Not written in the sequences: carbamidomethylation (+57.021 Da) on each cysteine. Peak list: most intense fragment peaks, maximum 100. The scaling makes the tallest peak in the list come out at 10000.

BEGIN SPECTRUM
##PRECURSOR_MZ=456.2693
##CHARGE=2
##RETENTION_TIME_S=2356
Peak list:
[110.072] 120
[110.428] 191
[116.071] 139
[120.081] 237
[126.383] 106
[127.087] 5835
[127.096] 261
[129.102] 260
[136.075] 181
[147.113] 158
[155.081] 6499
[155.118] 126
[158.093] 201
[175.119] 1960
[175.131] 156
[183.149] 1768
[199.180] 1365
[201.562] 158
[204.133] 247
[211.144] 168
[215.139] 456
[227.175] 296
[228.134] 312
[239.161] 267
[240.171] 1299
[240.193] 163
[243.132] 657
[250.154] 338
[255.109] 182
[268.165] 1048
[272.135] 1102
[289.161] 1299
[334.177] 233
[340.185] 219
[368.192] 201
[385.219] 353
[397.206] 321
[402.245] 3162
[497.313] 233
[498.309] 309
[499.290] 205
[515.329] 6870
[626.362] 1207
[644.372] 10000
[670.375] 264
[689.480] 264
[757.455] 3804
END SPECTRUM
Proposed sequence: GPIQ(+0.98)ILNR (very strong, 99%)
Explained intensity: 89%
Protein: DNA-directed RNA polymerase II subunit RPB2 (POLR2B, P30876)
Observed mass: 910.524 Da
Order not shown by the fragments: G1-P2
Peak labels:
- a2, 127.087
- b2, 155.081
- y1-NH3, 158.093
- y1, 175.119
- PI-CO internal, 183.149
- IL-CO internal, 199.180
- PI internal, 211.144
- IQ(+0.98)-CO internal, 215.139
- IL internal, 227.175
- LN internal, 228.134
- a3, 240.171
- IQ(+0.98) internal, 243.132
- b3-H2O, 250.154
- b3, 268.165
- y2-NH3, 272.135
- y2, 289.161
- PIQ(+0.98) internal, 340.185
- y3-NH3, 385.219
- b4, 397.206
- y3, 402.245
- y4, 515.329
- y5, 644.372
- y6, 757.455

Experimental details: The sample material stems from Homo sapiens. Proteolysis was carried out with trypsin. Note that fragmentation was by HCD.